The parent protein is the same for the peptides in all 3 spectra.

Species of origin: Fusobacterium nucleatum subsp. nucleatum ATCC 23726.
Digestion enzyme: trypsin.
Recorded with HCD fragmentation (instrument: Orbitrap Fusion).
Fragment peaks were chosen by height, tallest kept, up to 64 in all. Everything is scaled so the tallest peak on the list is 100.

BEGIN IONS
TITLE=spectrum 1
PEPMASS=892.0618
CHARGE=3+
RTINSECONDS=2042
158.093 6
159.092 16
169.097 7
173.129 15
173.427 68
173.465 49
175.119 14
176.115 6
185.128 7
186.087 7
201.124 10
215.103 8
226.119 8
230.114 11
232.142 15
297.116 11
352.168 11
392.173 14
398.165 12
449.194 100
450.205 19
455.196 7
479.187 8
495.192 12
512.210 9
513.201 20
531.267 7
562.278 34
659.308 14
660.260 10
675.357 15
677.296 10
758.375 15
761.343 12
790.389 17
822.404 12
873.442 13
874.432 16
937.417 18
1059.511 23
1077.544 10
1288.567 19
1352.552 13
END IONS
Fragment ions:
mz,ion
175.12,y1
232.14,y2
392.17,y3
449.19,y4
562.28,y5
675.36,y6
822.40,y7
937.42,y8
1352.55,y12
186.09,b2
677.30,b6
790.39,b7
1059.51,y9-CH4SO
297.12,b3-NH3
398.17,b4-NH3
512.21,b5-H2O
513.20,b5-NH3
660.26,b6-NH3
158.09,a2
169.10,PA internal
226.12,GPA internal
230.11,QT internal
159.09,imm W
Peptide matches:
#1 QGQTDFIGYSGPAGGDWDM[Oxidation]LIGC[Carbamidomethyl]GR	firm, 99%

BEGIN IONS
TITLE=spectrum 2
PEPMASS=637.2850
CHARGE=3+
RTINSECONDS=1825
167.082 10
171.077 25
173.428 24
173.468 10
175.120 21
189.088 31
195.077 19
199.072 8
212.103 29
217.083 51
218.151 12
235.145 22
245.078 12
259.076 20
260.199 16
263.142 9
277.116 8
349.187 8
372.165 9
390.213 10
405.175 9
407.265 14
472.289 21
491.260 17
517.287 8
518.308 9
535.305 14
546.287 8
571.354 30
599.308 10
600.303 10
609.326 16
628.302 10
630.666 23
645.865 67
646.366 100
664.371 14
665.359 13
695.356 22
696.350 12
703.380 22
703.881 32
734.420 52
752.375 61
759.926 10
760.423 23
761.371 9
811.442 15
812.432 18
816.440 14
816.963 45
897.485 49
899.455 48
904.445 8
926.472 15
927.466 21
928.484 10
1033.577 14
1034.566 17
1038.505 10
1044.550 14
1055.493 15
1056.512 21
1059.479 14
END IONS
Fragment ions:
mz,ion
175.12,y1
390.21,y3
491.26,y4
695.36,y6
752.38,y7
899.46,y8
1059.48,y9
263.14,b2
235.15,a2
Peptide matches:
#1 YVESGDSLC[Carbamidomethyl]FGGFTTNR	firm, 99%

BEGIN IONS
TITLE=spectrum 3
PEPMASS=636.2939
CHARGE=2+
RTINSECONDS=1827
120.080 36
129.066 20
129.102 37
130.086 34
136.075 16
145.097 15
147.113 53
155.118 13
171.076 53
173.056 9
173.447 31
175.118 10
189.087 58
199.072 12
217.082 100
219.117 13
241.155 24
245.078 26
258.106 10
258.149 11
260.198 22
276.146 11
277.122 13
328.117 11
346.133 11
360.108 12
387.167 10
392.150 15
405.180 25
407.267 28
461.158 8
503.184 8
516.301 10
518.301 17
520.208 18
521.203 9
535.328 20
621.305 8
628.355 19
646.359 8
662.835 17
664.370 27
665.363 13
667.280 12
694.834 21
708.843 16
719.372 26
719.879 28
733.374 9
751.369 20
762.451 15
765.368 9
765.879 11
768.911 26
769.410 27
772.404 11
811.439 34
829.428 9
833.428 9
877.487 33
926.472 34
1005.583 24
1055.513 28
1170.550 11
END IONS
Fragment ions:
mz,ion
147.11,y1
260.20,y2
407.27,y3
535.33,y4
664.37,y5
811.44,y6
926.47,y7
1055.51,y8
1170.55,y9
217.08,b2
346.13,b3
461.16,b4
129.10,y1-H2O
130.09,y1-NH3
518.30,y4-NH3
646.36,y5-H2O
199.07,b2-H2O
328.12,b3-H2O
189.09,a2
245.08,DE internal
277.12,FE internal
360.11,DED internal
387.17,FEQ-H2O internal
392.15,EDF internal
405.18,FEQ internal
520.21,DFEQ internal
120.08,imm F
Peptide matches:
#1 TDEDFEQFIK	firm, 99%

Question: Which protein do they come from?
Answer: Glutaconate CoA-transferase subunit A (gctA, D5RC25).

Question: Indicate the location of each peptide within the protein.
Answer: YVESGDSLCFGGFTTNR (14-30), QGQTDFIGYSGPAGGDWDMLIGCGR (42-66), TDEDFEQFIK (271-280).

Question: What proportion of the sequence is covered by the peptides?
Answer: Residue count: 52 covered of 321 total (16%).